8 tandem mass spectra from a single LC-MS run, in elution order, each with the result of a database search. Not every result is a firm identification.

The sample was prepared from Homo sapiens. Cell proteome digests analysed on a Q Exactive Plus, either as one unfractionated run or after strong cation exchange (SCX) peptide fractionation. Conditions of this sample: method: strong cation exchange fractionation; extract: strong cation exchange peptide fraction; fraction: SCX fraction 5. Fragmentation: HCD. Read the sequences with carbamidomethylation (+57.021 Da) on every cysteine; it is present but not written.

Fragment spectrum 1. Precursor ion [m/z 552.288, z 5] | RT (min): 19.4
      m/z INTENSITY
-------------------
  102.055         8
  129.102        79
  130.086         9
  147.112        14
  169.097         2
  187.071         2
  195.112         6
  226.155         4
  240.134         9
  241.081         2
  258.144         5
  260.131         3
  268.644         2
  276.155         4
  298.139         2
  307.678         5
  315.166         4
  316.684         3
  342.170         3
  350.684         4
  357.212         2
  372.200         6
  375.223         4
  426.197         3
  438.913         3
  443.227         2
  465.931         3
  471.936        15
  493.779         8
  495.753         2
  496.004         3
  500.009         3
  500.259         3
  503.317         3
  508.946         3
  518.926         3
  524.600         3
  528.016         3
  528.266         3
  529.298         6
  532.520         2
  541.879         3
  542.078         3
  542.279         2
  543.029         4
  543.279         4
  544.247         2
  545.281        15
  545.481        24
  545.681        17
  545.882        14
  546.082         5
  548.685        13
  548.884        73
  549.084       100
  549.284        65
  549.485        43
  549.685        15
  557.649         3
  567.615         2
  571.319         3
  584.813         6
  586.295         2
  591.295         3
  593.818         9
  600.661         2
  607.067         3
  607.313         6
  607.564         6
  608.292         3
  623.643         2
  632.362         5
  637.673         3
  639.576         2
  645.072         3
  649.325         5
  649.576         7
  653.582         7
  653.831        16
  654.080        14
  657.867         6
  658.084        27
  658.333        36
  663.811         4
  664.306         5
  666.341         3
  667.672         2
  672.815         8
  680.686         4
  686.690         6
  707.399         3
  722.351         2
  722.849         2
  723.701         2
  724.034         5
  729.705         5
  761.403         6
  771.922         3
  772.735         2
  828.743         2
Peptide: KGEQKEEEEKEVKEAPKEEKVEK
Confidence in the match: high
Species: Homo sapiens
Assigned peaks: 549.084 precursor-NH3^5+ M+1, 129.102 y(1)-H2O, 548.884 precursor-NH3^5+, 549.284 precursor-NH3^5+ M+2, 549.485 precursor-NH3^5+ M+3, 471.936 y(12)^3+, 147.112 y(1), 548.685 precursor-H2O^5+, 130.086 y(1)-NH3, 593.818 y(10)^2+, 493.779 y(8)^2+, 672.815 b(11)^2+, 102.055 E immonium, 657.867 y(11)^2+, 529.298 y(9)^2+, 372.200 y(6)-H2O^2+, 584.813 y(10)-H2O^2+, 686.690 y(17)^3+, 761.403 y(6), 664.306 b(11)-NH3^2+, 258.144 y(2)-H2O, 307.678 y(5)-H2O^2+, 632.362 y(5), 729.705 y(18)^3+, 276.155 y(2), 315.166 b(3), 350.684 b(6)^2+, 663.811 b(11)-H2O^2+, 375.223 y(3), 571.319 b(5), 503.317 y(4), 342.170 b(6)-NH3^2+, 426.197 b(4)-NH3, 707.399 y(12)^2+, 666.341 b(17)^3+, 591.295 b(15)^3+, 771.922 y(13)^2+, 608.292 b(10)^2+, 316.684 y(5)^2+, 557.649 y(14)^3+, 438.913 y(11)^3+, 524.600 b(13)^3+, 623.643 b(16)^3+, 298.139 b(3)-NH3, 544.247 b(9)^2+, 722.849 b(12)^2+ M+1, 169.097 b(2)-NH3, 567.615 b(14)^3+, 443.227 b(4), 722.351 b(12)^2+, 357.212 y(3)-H2O, 600.661 y(15)^3+

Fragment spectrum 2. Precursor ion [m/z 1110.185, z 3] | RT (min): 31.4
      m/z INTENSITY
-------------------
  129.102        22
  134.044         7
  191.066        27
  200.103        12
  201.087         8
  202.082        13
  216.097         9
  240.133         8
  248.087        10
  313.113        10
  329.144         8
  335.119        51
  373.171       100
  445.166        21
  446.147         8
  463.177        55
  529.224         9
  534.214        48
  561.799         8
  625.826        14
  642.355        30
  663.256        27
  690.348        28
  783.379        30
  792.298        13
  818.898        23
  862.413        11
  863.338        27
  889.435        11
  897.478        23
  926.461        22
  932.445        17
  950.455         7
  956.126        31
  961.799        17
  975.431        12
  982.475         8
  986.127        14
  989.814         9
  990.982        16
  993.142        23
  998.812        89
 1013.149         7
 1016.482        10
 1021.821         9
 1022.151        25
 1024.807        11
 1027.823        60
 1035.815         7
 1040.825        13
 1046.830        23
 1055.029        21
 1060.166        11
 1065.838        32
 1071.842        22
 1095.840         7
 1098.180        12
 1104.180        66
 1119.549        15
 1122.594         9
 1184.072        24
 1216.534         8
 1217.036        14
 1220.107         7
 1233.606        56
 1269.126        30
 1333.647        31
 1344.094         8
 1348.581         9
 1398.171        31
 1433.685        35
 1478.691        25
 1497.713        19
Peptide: KEDLRPSAPQQEGEASKEKEEVAEEAQSGGD
Confidence in the match: high
Species: Homo sapiens
Assigned peaks: 373.171 b(3), 1104.180 precursor-H2O^3+, 1233.606 b(22)^2+, 463.177 y(5), 335.119 y(4), 534.214 y(6), 1433.685 b(26)^2+, 1333.647 b(24)^2+, 1398.171 b(25)^2+, 1269.126 b(23)^2+, 783.379 b(14)^2+, 642.355 b(5), 690.348 b(12)^2+, 863.338 y(9), 663.256 y(7), 191.066 y(2), 1478.691 y(28)^2+, 1184.072 b(21)^2+, 818.898 b(15)^2+, 897.478 b(8), 926.461 b(17)^2+, 1055.029 b(19)^2+, 445.166 y(5)-H2O, 1497.713 b(27)^2+, 990.982 b(18)^2+, 1119.549 b(20)^2+, 1217.036 y(23)^2+ M+1, 986.127 y(28)^3+, 625.826 b(11)^2+, 202.082 internal SGG, 792.298 y(8), 200.103 internal AQ, 975.431 y(19)^2+, 862.413 b(16)^2+, 248.087 y(3), 1348.581 y(13), 216.097 internal QS, 1122.594 b(10), 329.144 internal EAQ, 446.147 y(5)-NH3, 201.087 internal EA, 1344.094 y(26)^2+, 1216.534 y(23)^2+, 561.799 b(10)^2+, 982.475 b(18)-NH3^2+, 240.133 b(2)-H2O, 134.044 y(1)

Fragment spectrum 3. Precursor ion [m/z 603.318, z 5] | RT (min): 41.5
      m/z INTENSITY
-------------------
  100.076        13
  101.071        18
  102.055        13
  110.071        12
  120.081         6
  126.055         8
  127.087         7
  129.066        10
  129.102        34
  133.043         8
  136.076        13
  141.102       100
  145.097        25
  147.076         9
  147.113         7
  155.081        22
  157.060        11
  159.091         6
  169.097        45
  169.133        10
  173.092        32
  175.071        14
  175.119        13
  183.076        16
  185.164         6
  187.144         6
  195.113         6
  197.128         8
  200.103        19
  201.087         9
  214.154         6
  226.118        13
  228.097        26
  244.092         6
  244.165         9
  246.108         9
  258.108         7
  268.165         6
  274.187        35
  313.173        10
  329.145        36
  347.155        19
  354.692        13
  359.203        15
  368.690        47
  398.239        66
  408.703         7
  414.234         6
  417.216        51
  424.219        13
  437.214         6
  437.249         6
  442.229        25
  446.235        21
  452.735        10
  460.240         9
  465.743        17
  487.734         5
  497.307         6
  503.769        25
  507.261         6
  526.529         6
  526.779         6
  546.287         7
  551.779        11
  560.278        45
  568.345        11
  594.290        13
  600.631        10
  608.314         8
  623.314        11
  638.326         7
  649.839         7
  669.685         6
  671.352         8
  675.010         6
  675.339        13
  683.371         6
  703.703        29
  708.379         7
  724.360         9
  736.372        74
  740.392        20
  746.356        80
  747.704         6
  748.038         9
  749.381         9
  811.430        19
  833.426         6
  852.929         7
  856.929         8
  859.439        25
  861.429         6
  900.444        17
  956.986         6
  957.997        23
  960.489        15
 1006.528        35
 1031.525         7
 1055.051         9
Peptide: APPGRPEAQPPPLSSEHKEPVAGDAVPGPK
Confidence in the match: fairly high
Species: Homo sapiens
Assigned peaks: 141.102 a(2), 398.239 y(4), 169.097 b(2), 329.145 internal EAQ, 1006.528 y(20)^2+, 129.102 y(1)-H2O, 703.703 y(21)^3+, 957.997 y(19)^2+, 740.392 y(8), 811.430 y(9), 101.071 Q immonium, 102.055 E immonium, 110.071 H immonium, 568.345 y(6), 452.735 b(9)^2+, 1055.051 y(21)^2+, 244.165 y(2), 608.314 internal PGRPEA, 671.352 y(20)^3+, 852.929 y(17)^2+, 147.113 y(1), 268.165 internal PVA, 244.092 internal AGD, 683.371 y(7), 497.307 y(5)
Apparently also in the isolation window: SSATLWNSPSR (2+, m/z 603.30): 175.071 b(2), 175.119 y(1), 246.108 b(3), 347.155 b(4), 359.203 y(3), 446.235 y(4), 460.240 b(5), 560.278 y(5), 746.356 y(6), 859.439 y(7), 960.489 y(8), 1031.525 y(9)

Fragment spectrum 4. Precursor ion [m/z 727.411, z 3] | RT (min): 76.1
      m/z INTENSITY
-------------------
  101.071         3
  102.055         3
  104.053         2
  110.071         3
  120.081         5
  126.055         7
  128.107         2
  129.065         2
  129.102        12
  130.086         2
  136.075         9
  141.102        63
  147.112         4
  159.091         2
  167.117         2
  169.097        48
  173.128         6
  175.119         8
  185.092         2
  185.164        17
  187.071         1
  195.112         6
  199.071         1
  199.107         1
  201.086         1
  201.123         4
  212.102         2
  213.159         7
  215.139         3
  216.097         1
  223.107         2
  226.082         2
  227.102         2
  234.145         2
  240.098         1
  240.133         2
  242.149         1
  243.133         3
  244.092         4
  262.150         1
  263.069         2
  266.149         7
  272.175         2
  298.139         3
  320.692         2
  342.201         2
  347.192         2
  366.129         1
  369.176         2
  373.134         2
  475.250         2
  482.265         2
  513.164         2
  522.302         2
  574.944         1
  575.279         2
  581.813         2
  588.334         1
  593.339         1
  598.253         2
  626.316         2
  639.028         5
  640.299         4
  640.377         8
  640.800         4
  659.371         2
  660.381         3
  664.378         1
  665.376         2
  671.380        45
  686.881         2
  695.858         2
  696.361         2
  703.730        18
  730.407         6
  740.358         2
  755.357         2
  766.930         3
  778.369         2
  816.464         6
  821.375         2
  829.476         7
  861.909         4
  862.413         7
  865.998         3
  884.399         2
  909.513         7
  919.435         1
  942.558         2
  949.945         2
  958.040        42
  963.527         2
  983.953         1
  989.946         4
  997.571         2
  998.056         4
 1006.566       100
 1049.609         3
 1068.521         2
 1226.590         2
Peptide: APPPSVVTRPEPQALPSPAIR
Confidence in the match: fairly high
Species: Homo sapiens
Assigned peaks: 1006.566 y(19)^2+, 141.102 a(2), 169.097 b(2), 671.380 y(19)^3+, 958.040 y(18)^2+, 703.730 y(20)^3+, 640.377 y(6), 175.119 y(1), 266.149 b(3), 909.513 y(17)^2+, 195.112 internal PP, 816.464 y(15)^2+, 173.128 internal VT-CO, 639.028 y(18)^3+, 201.123 internal VT, 998.056 y(19)-NH3^2+, 865.998 y(16)^2+, 766.930 y(14)^2+, 1049.609 y(10), 102.055 E immonium, 101.071 Q immonium, 167.117 internal PP-CO, 185.092 internal PS, 227.102 internal PE, 320.692 y(6)^2+, 199.107 internal PE-CO

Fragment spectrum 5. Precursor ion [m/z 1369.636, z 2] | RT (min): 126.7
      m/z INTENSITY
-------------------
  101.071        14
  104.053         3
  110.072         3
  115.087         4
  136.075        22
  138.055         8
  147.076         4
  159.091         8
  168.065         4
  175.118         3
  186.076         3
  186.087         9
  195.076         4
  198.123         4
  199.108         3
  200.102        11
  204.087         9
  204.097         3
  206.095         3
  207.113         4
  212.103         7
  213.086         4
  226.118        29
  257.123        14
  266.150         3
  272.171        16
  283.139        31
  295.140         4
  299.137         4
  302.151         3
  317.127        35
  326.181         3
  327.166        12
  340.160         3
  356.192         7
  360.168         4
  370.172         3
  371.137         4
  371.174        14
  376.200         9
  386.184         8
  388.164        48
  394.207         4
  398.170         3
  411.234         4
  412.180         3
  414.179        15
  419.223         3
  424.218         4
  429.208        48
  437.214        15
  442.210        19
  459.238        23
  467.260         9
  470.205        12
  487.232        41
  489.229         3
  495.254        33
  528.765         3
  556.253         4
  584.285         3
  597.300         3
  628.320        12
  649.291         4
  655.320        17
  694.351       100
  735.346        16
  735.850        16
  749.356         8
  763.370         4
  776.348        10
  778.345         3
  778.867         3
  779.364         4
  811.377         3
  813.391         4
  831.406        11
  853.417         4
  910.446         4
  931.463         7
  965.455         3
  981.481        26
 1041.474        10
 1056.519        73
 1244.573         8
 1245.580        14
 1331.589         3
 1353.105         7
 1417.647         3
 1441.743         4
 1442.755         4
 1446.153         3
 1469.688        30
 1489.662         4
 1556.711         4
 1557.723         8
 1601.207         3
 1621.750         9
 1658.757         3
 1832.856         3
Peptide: RQQAAYYAQ[+0.9840]TSPQGMPQHPPAPQGQ
Confidence in the match: very low
Next best: RQ[+0.9840]QAAYYAQTSPQGMPQHPPAPQGQ (very low); RQQ[+0.9840]AAYYAQTSPQGMPQHPPAPQGQ (very low)
The site of the modification is ambiguous.
Species: Homo sapiens
Assigned peaks, taking the likeliest candidate: 694.351 y(7), 1056.519 y(10), 429.208 y(4), 317.127 internal QGM, 283.139 internal PQG, 1469.688 y(14), 136.075 Y immonium, 735.850 y(14)^2+ M+1, 735.346 y(14)^2+, 414.179 internal PQGM, 101.071 Q immonium, 628.320 internal PQHPPA, 831.406 y(8), 776.348 b(14)^2+, 186.087 y(2)-H2O, 1244.573 y(12), 1557.723 y(15) M+1, 147.076 y(1), 1556.711 y(15), 394.207 internal PAPQ, 779.364 y(15)^2+ M+1, 204.097 y(2), 398.170 internal AYY, 412.180 y(4)-NH3, 597.300 y(6), 104.053 M immonium, 370.172 internal SPQG, 778.867 y(15)^2+, 110.072 H immonium, 266.150 internal PPA

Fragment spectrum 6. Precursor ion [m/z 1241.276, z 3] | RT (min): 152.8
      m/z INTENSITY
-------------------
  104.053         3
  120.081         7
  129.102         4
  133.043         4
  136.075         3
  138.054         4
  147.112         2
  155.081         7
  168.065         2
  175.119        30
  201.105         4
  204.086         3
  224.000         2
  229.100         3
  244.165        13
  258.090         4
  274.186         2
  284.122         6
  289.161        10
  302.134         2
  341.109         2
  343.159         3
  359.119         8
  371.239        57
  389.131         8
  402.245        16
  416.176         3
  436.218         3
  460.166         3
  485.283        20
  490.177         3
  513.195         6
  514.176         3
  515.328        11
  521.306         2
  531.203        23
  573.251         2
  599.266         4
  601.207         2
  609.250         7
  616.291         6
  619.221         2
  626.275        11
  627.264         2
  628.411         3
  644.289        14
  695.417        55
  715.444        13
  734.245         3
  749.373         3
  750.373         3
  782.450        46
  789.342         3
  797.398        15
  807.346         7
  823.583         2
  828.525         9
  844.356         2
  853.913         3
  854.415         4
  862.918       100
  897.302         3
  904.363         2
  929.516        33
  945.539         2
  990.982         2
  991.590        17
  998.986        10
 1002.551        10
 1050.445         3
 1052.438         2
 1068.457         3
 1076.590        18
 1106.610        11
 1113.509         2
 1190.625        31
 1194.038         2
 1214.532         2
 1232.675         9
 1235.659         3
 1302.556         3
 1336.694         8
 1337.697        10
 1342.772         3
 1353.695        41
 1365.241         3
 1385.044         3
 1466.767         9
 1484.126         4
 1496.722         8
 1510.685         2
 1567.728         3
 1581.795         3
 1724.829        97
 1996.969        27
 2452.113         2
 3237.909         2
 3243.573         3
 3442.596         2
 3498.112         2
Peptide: STTGHCVHMRGLPYKATENDIYNFFSPLNPVR
Confidence in the match: fairly high
Species: Homo sapiens
Assigned peaks: 1724.829 b(30)^2+, 371.239 y(3), 695.417 y(6), 782.450 y(7), 1353.695 y(11), 929.516 y(8), 1190.625 y(10), 175.119 y(1), 1996.969 y(17), 485.283 y(4), 1076.590 y(9), 998.986 y(17)^2+, 1466.767 y(12), 359.119 internal END, 120.081 F immonium, 284.122 internal ATE-H2O, 854.415 b(15)-H2O^2+, 133.043 C(cam) immonium, 460.166 internal TEND, 416.176 internal ATEN, 1581.795 y(13), 104.053 M immonium, 343.159 internal NDI, 136.075 Y immonium, 341.109 internal END-H2O, 274.186 y(2), 521.306 internal PLNPV, 302.134 internal ATE

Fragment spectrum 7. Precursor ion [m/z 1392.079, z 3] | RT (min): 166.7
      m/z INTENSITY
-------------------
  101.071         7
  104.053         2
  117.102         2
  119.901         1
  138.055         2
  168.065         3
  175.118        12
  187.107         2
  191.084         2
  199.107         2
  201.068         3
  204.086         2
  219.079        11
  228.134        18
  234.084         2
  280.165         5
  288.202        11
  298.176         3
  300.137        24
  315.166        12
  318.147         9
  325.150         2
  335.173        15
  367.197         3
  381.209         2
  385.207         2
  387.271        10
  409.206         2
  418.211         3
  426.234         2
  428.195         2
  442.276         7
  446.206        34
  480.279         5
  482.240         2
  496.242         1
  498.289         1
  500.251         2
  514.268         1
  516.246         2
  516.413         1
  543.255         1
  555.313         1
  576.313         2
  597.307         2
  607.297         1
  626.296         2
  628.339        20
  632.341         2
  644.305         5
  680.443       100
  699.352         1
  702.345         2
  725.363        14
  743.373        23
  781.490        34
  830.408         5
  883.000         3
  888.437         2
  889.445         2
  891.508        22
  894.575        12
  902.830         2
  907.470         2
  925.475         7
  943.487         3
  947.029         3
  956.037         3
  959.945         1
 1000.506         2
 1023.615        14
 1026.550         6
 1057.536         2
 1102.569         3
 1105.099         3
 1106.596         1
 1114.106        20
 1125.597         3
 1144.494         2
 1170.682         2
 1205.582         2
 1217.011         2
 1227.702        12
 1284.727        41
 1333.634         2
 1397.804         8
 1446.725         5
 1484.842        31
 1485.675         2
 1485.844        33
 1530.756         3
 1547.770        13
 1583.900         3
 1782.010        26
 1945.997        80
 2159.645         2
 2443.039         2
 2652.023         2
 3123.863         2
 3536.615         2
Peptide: EAMN[+0.9840]YEGSPIKVTLATLKMSVQPTVSLGGFEITPPVVLR
Confidence in the match: low
Next best: EAMNYEGSPIKVTLATLKMSVQ[+0.9840]PTVSLGGFEITPPVVLR (very low); EAMNYEGSPIKVTLATLKMSVQPTVSLGGFEITPPVVLR isolated at M+1 (very low)
Species: Homo sapiens
Assigned peaks, taking the likeliest candidate: 680.443 y(6), 1284.727 y(12), 781.490 y(7), 446.206 internal MSVQ, 1485.844 y(14) M+1, 1484.842 y(14), 1782.010 y(17), 300.137 internal MSV-H2O, 891.508 y(17)^2+, 1114.106 y(21)^2+, 228.134 internal VQ, 1023.615 y(9), 175.118 y(1), 315.166 internal SVQ, 894.575 y(8), 1227.702 y(11), 288.202 y(2), 219.079 internal MS, 387.271 y(3), 318.147 internal MSV, 1397.804 y(13), 101.071 Q immonium, 280.165 internal SPI-H2O, 201.068 internal MS-H2O, 1583.900 y(15), 298.176 internal SPI, 1105.099 y(21)-H2O^2+, 883.000 y(17)-NH3^2+, 947.029 y(18)-NH3^2+, 1170.682 y(10), 385.207 internal PTVS, 187.107 internal SV, 104.053 M immonium, 426.234 internal VQPT, 191.084 internal MS-CO, 199.107 internal PT, 498.289 internal PTVSL, 555.313 internal PTVSLG

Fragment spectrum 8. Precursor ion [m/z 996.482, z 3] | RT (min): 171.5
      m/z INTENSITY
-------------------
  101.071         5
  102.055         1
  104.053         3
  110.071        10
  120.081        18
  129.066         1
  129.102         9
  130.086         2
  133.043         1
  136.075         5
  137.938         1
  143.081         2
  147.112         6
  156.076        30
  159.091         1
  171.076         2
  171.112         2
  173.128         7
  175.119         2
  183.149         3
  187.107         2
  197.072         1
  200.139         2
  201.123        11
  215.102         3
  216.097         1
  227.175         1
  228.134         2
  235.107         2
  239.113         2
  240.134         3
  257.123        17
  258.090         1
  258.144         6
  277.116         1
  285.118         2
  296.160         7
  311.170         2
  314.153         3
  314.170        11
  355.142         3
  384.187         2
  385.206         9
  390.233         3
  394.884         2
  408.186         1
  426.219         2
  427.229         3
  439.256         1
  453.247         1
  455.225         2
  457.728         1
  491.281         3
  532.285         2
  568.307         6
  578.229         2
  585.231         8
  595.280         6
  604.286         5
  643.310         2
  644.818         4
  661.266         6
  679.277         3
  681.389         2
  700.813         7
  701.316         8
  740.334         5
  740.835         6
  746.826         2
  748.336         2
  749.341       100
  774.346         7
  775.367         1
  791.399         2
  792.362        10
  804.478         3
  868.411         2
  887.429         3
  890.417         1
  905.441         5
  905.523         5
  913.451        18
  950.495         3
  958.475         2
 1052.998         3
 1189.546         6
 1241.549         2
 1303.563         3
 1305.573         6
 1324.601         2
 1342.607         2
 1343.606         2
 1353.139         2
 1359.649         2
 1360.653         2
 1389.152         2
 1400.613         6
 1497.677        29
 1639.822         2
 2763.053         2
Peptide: ISMMDTLLSQSVALPPCTEPNFQGLTH
Confidence in the match: fairly high
Species: Homo sapiens
Assigned peaks: 749.341 y(13)^2+, 156.076 y(1), 1497.677 y(13), 913.451 y(8), 120.081 F immonium, 257.123 y(2), 201.123 b(2), 792.362 b(7), 110.071 H immonium, 585.231 internal PPCTE, 701.316 y(12)^2+ M+1, 173.128 a(2), 700.813 y(12)^2+, 774.346 b(7)-H2O, 1400.613 y(12), 740.835 y(13)-H2O^2+ M+1, 258.144 internal SVA, 1189.546 b(11)-H2O, 661.266 b(6)-H2O, 101.071 Q immonium, 905.441 b(8), 740.334 y(13)-H2O^2+, 314.153 b(3)-H2O, 355.142 internal PPC, 1303.563 y(11), 427.229 y(4), 104.053 M immonium, 679.277 b(6), 240.134 internal SVA-H2O, 887.429 b(8)-H2O, 1360.653 b(13)-NH3, 578.229 b(5), 1359.649 b(13)-H2O, 187.107 internal SV, 239.113 y(2)-H2O, 171.112 internal VA, 227.175 internal LL, 102.055 E immonium, 133.043 C(cam) immonium, 216.097 internal SQ, 129.066 y(2)^2+, 258.090 internal PC